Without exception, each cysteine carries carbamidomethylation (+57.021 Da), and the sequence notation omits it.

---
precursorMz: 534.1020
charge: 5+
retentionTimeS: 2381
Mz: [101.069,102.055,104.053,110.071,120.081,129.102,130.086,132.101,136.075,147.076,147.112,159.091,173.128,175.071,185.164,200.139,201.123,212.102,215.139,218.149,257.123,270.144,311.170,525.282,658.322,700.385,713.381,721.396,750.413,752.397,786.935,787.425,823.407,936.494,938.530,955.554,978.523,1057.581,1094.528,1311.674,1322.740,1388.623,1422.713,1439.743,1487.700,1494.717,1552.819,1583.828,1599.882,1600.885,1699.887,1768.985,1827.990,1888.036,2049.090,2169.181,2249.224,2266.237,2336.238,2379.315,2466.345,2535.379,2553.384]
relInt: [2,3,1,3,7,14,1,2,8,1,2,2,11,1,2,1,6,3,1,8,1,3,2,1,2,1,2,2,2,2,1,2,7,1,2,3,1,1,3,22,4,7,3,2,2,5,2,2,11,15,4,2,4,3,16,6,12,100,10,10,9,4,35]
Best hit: ISSLPNVKKFLQPGSQRKPPMDAK
Posterior probability: 0.99
Other contenders: none
Precursor mass error: -0.1 ppm
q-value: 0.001
Precursor neutral mass: 2665.474 Da
Order not shown by the fragments: N6-K8, P13-K18, P19-D22
Identified fragments: imm. Q = 101.069, imm. M = 104.053, imm. F = 120.081, y1-H2O+ = 129.102, y1-NH3+ = 130.086, int SS-CO = 147.076, y1+ = 147.112, a2+ = 173.128, int SS = 175.071, y2-H2O+ = 200.139, b2+ = 201.123, int PN = 212.102, y2+ = 218.149, b3-H2O+ = 270.144, int PNV = 311.170, y6+ = 658.322, y12+ = 1311.674, y13-NH3+ = 1422.713, y13+ = 1439.743, y14+ = 1552.819, y15+ = 1699.887, y16+ = 1827.990, y19+ = 2169.181, y20-NH3+ = 2249.224, y20+ = 2266.237, y21+ = 2379.315, y22+ = 2466.345, y23-H2O+ = 2535.379, y23+ = 2553.384

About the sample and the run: Derived from Mus musculus. The sample: extract: 80% acetonitrile supernatant, HLB solid phase extraction, reduced and alkylated peptides. Digestion: none; peptides measured without protease treatment. Instrument = Q Exactive.